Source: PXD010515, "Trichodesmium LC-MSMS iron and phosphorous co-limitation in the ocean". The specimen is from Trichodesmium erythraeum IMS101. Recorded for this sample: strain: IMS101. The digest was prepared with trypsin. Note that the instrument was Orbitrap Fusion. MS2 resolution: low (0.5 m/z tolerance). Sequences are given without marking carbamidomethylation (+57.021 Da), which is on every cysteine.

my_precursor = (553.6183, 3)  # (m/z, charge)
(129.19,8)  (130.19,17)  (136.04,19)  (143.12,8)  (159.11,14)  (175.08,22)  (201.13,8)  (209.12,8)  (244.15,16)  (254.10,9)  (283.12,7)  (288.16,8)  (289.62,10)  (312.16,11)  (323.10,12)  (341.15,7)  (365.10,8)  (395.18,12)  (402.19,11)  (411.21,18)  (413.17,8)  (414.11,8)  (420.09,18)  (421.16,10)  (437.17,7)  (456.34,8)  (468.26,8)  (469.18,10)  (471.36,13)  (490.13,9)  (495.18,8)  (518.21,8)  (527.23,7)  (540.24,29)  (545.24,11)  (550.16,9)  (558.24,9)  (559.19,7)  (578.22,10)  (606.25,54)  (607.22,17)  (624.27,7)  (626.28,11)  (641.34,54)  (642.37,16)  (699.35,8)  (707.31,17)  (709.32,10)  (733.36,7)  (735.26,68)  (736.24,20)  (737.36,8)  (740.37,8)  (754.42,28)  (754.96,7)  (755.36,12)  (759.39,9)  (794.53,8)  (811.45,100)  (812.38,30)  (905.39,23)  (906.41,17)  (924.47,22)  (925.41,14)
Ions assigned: [(175.08, "y1"), (312.16, "y2"), (411.21, "y3"), (540.24, "y4"), (641.34, "y5"), (754.42, "y6"), (811.45, "y7"), (924.47, "y8"), (527.23, "y9^2+"), (209.12, "b2"), (323.10, "b4"), (420.09, "b5"), (606.25, "b6"), (735.26, "b7"), (905.39, "b9"), (624.27, "y5-NH3"), (402.19, "b5-H2O"), (578.22, "a6"), (159.11, "imm W"), (607.22, "b6 isotope"), (642.37, "y5 isotope"), (736.24, "b7 isotope"), (812.38, "y7 isotope"), (925.41, "y8 isotope")]
Proposed sequence: HAGGPWELGLTEVHR 99%
Formula: C74H111N23O21 | Calculated mass: 1657.8325 Da | Error: +0.4 ppm | Explained intensity: 61% | Backbone bonds with an ion: 12 of 14 | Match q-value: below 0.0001 | Source protein: glutamate synthase (ferredoxin) (Tery_0466, Q119A1) | Location: 1103-1117 | Residues whose order the peaks leave open: H1-A2